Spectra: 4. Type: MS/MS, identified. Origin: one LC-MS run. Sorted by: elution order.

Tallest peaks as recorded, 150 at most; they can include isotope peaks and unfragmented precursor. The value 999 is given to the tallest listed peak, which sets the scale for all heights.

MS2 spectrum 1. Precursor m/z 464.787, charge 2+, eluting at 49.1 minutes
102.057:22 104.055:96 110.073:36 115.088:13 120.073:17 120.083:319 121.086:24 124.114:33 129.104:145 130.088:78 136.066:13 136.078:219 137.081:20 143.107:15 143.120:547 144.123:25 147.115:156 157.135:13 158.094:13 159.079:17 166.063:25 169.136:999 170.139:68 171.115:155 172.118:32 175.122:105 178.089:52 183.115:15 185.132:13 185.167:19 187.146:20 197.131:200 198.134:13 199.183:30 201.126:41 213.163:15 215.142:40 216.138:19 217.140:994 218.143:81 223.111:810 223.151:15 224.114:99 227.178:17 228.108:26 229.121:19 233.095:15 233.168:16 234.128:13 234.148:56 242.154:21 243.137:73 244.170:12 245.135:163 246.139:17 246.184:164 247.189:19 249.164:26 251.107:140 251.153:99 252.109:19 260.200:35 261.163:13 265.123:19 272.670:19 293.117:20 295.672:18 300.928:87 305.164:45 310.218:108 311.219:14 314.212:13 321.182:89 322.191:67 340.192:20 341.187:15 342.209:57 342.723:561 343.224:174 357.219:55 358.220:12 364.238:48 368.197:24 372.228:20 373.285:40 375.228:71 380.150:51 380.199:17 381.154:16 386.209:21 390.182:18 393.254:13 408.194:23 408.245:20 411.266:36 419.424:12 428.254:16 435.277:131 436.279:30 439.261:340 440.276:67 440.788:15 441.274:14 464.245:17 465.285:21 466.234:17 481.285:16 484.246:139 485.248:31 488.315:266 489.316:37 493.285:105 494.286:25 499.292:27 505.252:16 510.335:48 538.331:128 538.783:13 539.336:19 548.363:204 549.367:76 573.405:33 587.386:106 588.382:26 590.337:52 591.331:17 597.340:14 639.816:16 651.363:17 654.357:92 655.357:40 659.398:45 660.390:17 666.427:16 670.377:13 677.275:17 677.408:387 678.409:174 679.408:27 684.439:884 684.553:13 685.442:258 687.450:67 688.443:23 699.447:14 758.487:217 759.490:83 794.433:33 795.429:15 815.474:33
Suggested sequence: IMPVLEVK (99%)
Assignments: 102.06 -> immonium E | 104.06 -> immonium M | 129.10 -> y1-H2O | 130.09 -> y1-NH3 | 147.12 -> y1 | 217.14 -> a2 | 218.14 -> a2 13C | 245.14 -> b2 | 246.14 -> b2 13C | 246.18 -> y2 | 247.19 -> y2 13C | 310.22 -> int(PVL) | 311.22 -> int(PVL) 13C | 342.21 -> int(VLE) | 342.72 -> y6++ | 343.22 -> y6++ 13C | 357.22 -> y3-H2O | 358.22 -> y3-H2O 13C | 375.23 -> y3 | 408.25 -> y7++ | 439.26 -> int(PVLE) | 441.27 -> int(VLEV) | 488.32 -> y4 | 489.32 -> y4 13C | 538.33 -> int(PVLEV) | 539.34 -> int(PVLEV) 13C | 587.39 -> y5 | 666.43 -> y6-H2O | 684.44 -> y6 | 685.44 -> y6 13C | 815.47 -> y7

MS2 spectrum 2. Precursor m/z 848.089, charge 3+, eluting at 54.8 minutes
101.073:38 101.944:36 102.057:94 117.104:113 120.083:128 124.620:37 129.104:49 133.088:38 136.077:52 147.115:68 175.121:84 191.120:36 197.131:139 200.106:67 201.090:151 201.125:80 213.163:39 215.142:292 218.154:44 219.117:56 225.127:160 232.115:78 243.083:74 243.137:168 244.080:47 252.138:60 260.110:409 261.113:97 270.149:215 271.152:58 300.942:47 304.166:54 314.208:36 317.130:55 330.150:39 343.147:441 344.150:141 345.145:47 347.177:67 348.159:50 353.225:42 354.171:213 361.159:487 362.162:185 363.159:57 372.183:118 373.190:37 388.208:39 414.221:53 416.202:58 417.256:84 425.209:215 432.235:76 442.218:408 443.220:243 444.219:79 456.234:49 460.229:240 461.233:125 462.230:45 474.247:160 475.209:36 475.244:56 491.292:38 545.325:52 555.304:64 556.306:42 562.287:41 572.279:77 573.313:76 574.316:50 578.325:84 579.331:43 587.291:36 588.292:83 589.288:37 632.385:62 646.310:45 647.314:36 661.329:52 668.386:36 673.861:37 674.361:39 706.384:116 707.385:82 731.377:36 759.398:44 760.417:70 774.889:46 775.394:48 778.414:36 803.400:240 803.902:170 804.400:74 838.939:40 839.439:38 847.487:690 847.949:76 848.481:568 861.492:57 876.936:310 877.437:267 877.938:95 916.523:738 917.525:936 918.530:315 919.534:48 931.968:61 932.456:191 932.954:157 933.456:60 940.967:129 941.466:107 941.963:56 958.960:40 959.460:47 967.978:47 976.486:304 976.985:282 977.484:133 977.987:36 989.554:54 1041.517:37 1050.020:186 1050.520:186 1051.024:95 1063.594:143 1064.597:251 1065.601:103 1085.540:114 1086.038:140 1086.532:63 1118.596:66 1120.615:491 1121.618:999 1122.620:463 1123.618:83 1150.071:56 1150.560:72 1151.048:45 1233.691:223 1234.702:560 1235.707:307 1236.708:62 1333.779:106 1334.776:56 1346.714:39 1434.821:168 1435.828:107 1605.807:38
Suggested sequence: ELEAFAQFGSDLDEQTQSKLER as its M+1 isotope (99%)
Assignments: 101.07 -> immonium Q | 102.06 -> a1 | 120.08 -> immonium F | 175.12 -> y1 | 215.14 -> a2 | 225.13 -> b2-H2O | 243.14 -> b2 | 304.17 -> y2 | 330.15 -> int(EAF-H2O) | 344.15 -> int(DLD) | 347.18 -> int(FAQ) | 348.16 -> int(EAF) | 354.17 -> b3-H2O | 372.18 -> b3 | 373.19 -> b3 13C | 417.26 -> y3 | 425.21 -> b4-H2O | 572.28 -> b5-H2O | 632.39 -> y5 | 661.33 -> b6 | 673.86 -> y11++ | 674.36 -> y11++ 13C | 731.38 -> y12++ | 774.89 -> y13++ | 775.39 -> y13++ 13C | 803.40 -> y14++ | 803.90 -> y14++ 13C | 804.40 -> y14++ 13C2 | 861.49 -> y7 | 876.94 -> y15++ | 877.44 -> y15++ 13C | 877.94 -> y15++ 13C2 | 931.97 -> y16-H2O++ | 932.46 -> y16-NH3++ | 932.95 -> y16-NH3++ 13C | 933.46 -> y16-NH3++ 13C2 | 940.97 -> y16++ | 941.47 -> y16++ 13C | 941.96 -> y16++ 13C2 | 967.98 -> y17-NH3++ | 976.49 -> y17++ | 976.99 -> y17++ 13C | 977.48 -> y17++ 13C2 | 977.99 -> y17++ 13C3 | 989.55 -> y8 | 1041.52 -> y18-NH3++ | 1050.02 -> y18++ | 1050.52 -> y18++ 13C | 1051.02 -> y18++ 13C2 | 1085.54 -> y19++ | 1086.04 -> y19++ 13C | 1086.53 -> y19++ 13C2 | 1118.60 -> y9 | 1150.07 -> y20++ | 1346.71 -> y11 | 1605.81 -> y14

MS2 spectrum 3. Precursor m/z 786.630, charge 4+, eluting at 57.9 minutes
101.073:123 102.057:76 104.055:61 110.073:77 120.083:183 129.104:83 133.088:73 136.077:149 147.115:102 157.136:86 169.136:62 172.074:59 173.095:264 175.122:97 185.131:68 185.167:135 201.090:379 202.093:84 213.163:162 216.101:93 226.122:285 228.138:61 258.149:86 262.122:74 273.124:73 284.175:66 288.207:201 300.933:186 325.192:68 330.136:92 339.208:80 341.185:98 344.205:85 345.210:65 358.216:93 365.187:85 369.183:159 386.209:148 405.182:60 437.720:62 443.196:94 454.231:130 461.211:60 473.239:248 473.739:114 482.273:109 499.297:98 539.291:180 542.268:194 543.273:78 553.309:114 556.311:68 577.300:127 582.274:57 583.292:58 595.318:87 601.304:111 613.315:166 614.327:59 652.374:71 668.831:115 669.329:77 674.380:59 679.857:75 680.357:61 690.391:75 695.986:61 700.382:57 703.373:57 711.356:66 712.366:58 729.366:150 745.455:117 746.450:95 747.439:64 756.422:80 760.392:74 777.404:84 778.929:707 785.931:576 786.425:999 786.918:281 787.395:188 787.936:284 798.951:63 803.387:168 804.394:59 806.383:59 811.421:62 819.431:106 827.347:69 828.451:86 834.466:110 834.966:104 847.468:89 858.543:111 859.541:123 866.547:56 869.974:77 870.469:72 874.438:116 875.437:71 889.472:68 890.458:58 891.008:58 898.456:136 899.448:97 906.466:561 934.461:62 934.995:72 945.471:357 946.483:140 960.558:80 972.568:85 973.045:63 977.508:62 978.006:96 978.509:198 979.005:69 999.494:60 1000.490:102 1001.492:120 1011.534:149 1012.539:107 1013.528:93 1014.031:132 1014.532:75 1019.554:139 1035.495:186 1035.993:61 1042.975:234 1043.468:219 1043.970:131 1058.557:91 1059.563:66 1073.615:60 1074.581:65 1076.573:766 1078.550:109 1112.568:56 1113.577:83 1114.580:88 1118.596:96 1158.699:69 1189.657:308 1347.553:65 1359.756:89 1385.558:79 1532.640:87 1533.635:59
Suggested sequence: HYQIAFNAIPQIDVFGEDDYTYEEHK as its M+1 isotope (90%)
Assignments: 101.07 -> immonium Q | 102.06 -> immonium E | 110.07 -> immonium H | 120.08 -> immonium F | 129.10 -> y1-H2O | 136.08 -> immonium Y | 147.12 -> y1 | 284.18 -> y2 | 437.72 -> b7++ | 473.24 -> b8++ | 473.74 -> b8++ 13C | 542.27 -> y4 | 543.27 -> y4 13C | 613.32 -> b5 | 760.39 -> b6 | 806.38 -> y6 | 874.44 -> b7 | 875.44 -> b7 13C | 945.47 -> b8 | 946.48 -> b8 13C | 1042.98 -> y17++ | 1043.47 -> y17++ 13C | 1043.97 -> y17++ 13C2 | 1058.56 -> b9 | 1059.56 -> b9 13C | 1385.56 -> y11 | 1532.64 -> y12 | 1533.64 -> y12 13C

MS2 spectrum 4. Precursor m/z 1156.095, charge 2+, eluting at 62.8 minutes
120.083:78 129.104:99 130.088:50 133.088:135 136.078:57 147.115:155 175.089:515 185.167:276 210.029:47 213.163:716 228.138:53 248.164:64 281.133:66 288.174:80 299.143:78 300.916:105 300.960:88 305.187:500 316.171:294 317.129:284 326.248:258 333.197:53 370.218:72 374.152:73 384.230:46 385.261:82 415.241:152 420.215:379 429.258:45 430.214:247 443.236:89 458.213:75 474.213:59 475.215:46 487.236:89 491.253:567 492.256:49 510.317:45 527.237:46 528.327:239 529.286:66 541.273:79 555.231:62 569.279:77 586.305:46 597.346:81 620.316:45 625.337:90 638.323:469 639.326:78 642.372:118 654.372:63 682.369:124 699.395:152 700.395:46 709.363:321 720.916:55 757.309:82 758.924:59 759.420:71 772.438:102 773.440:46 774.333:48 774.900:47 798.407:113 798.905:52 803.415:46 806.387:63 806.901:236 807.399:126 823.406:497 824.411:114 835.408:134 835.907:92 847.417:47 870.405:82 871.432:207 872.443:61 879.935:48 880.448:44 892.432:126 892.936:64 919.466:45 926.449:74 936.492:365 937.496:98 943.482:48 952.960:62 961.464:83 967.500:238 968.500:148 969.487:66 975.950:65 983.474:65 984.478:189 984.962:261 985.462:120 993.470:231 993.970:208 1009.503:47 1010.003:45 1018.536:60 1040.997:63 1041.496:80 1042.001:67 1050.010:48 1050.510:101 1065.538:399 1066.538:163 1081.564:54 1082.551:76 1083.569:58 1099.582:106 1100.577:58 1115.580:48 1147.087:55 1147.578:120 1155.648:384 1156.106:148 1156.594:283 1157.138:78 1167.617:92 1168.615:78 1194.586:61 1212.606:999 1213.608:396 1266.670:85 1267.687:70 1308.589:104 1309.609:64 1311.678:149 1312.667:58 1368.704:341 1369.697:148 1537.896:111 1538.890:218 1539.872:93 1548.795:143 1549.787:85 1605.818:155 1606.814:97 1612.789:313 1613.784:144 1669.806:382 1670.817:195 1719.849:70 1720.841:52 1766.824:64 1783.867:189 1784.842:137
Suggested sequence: LVIW[Oxidation]NGPM[Oxidation]GVFELNAFADGTK (90%)
Assignments: 120.08 -> immonium F | 129.10 -> y1-H2O | 130.09 -> y1-NH3 | 147.12 -> y1 | 185.17 -> a2 | 213.16 -> b2 | 228.14 -> int(LN) | 248.16 -> y2 | 288.17 -> int(IW[Oxidation]-CO) | 305.19 -> y3 | 316.17 -> int(IW[Oxidation]) | 317.13 -> int(W[Oxidation]N) | 326.25 -> b3 | 374.15 -> int(W[Oxidation]NG) | 415.24 -> int(VIW[Oxidation]) | 420.22 -> y4 | 430.21 -> int(IW[Oxidation]N) | 487.24 -> int(IW[Oxidation]NG) | 491.25 -> y5 | 492.26 -> y5 13C | 510.32 -> b4-H2O | 528.33 -> b4 | 529.29 -> int(VIW[Oxidation]N) | 620.32 -> y6-H2O | 625.34 -> b5-NH3 | 638.32 -> y6 | 639.33 -> y6 13C | 642.37 -> b5 | 682.37 -> b6-NH3 | 699.40 -> b6 | 700.40 -> b6 13C | 709.36 -> y7 | 774.90 -> y15-CH4SO++ | 803.42 -> y16-CH4SO++ | 806.39 -> y8-NH3 | 806.90 -> y15++ | 807.40 -> y15++ 13C | 823.41 -> y8 | 824.41 -> y8 13C | 835.41 -> y16++ | 835.91 -> y16++ 13C | 892.43 -> y17++ | 892.94 -> y17++ 13C | 919.47 -> y9-NH3 | 926.45 -> b8-NH3 | 936.49 -> y9 | 937.50 -> y9 13C | 943.48 -> b8 | 983.47 -> b9-NH3 | 984.96 -> y18-NH3++ | 985.46 -> y18-NH3++ 13C | 993.47 -> y18++ | 993.97 -> y18++ 13C | 1050.01 -> y19++ | 1050.51 -> y19++ 13C | 1065.54 -> y10 | 1066.54 -> y10 13C | 1081.56 -> b10-H2O | 1082.55 -> b10-NH3 | 1099.58 -> b10 | 1100.58 -> b10 13C | 1147.09 -> precursor-H2O++ | 1147.58 -> precursor-NH3++ | 1194.59 -> y11-H2O | 1212.61 -> y11 | 1213.61 -> y11 13C | 1311.68 -> y12 | 1368.70 -> y13 | 1369.70 -> y13 13C | 1548.80 -> y15-CH4SO | 1549.79 -> y15-CH4SO 13C | 1605.82 -> y16-CH4SO | 1606.81 -> y16-CH4SO 13C | 1612.79 -> y15 | 1613.78 -> y15 13C | 1669.81 -> y16 | 1670.82 -> y16 13C | 1719.85 -> y17-CH4SO | 1720.84 -> y17-CH4SO 13C | 1766.82 -> y17-NH3 | 1783.87 -> y17

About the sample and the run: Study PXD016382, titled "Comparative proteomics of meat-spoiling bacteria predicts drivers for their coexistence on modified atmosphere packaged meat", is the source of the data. Conditions of this sample: material: bacterial cells; medium: meat simulation medium; time: exponential growth phase. Protein cleavage by trypsin. These are HCD spectra acquired on Q Exactive HF-X.